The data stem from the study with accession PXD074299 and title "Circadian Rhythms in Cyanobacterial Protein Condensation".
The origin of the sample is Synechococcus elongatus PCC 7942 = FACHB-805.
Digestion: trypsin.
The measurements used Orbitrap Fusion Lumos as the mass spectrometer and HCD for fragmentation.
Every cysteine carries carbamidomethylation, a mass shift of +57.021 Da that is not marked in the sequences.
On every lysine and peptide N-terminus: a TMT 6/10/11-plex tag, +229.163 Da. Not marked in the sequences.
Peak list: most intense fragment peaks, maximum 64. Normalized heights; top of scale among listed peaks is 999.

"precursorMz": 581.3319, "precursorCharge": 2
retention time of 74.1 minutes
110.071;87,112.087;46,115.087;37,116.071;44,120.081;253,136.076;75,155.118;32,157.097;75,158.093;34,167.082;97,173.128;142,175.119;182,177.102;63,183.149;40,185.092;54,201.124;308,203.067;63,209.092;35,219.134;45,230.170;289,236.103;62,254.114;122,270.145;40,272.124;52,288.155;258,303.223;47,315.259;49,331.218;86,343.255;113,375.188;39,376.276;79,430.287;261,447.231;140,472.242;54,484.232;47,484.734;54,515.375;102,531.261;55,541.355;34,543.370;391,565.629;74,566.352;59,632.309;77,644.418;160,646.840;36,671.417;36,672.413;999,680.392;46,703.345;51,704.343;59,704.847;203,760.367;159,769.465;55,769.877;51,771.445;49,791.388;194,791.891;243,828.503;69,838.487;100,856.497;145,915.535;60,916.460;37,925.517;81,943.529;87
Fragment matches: 219.134 (y2), 343.255 (b1), 430.287 (b2), 543.370 (b3), 672.413 (b4), 769.465 (b5), 856.497 (b6), 943.529 (b7), 201.124 (y2-H2O), 288.155 (y3-H2O), 375.188 (y4-H2O), 472.242 (y5-H2O), 838.487 (b6-H2O), 925.517 (b7-H2O), 315.259 (a1), 515.375 (a3), 644.418 (a4), 828.503 (a6), 915.535 (a7), 157.097 (int(PS-CO)), 167.082 (int(PS-H2O)), 185.092 (int(PS)), 254.114 (int(PSS-H2O)), 272.124 (int(PSS)), 230.170 (intact tag)
Top hit: LSIEPSSLS, probability 99%
Modifications: only the fixed ones; Molecular formula: C48[13C]4H89N10[15N]O18; Calculated mass: 1160.6492 Da; Precursor error: +0.1 ppm; Matched intensity: 56%; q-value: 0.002; Observed mass: 1160.649 Da; Order taken from the database: L8-S9